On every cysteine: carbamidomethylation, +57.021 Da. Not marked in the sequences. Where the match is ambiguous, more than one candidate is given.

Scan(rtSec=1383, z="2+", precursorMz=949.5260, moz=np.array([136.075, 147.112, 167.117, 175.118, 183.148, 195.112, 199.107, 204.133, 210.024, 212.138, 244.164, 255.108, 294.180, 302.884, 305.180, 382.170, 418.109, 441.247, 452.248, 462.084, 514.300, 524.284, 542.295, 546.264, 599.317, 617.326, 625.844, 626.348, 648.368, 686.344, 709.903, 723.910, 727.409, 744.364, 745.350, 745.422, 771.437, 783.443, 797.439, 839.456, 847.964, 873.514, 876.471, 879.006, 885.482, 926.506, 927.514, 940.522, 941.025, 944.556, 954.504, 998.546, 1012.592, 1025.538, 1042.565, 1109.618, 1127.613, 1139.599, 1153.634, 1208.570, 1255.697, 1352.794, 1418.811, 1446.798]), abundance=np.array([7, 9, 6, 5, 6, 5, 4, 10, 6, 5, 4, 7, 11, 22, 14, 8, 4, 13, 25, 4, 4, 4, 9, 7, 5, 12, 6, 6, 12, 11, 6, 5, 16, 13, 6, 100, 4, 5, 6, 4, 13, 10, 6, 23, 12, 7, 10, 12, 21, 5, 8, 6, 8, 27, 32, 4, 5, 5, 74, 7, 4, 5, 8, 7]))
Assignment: (+26)-DRTFPTPIAKPPVFTGK (possible, 55%) or something unlisted (possible, 45%)
Neutral mass: 1897.037 Da
Peak labels: 147.112 = y1; 204.133 = y2; 305.180 = y3; 452.248 = y4; 648.368 = y6; 745.422 = y7; 873.514 = y8; 944.556 = y9; 1352.794 = y13; 879.006 = y16++; 546.264 = b4; 744.364 = b6; 954.504 = b8; 1025.538 = b9; 1153.634 = b10; 625.844 = b11++; 1446.798 = b13; 723.910 = b13++; 797.439 = b14++; 847.964 = b15++; 876.471 = b16++; 727.409 = y7-H2O; 382.170 = b3-NH3; 617.326 = b11-NH3++; 839.456 = b15-NH3++; 926.506 = a8; 1418.811 = a13; 940.522 = prec-H2O++; 167.117 = internal PP-CO; 195.112 = internal PP; 199.107 = internal PT; 294.180 = internal PPV; 441.247 = internal PPVF; 542.295 = internal PPVFT; 599.317 = internal PPVFTG; 626.348 = b11++ isotope; 941.025 = prec-H2O++ isotope

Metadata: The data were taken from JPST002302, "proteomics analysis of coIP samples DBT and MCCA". Material from Mus musculus was analysed. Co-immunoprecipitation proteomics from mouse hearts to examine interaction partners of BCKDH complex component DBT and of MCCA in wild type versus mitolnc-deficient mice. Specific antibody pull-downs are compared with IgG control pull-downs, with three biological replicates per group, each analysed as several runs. Digestion of the proteins employed trypsin. Instrument: Q Exactive; fragmentation: HCD.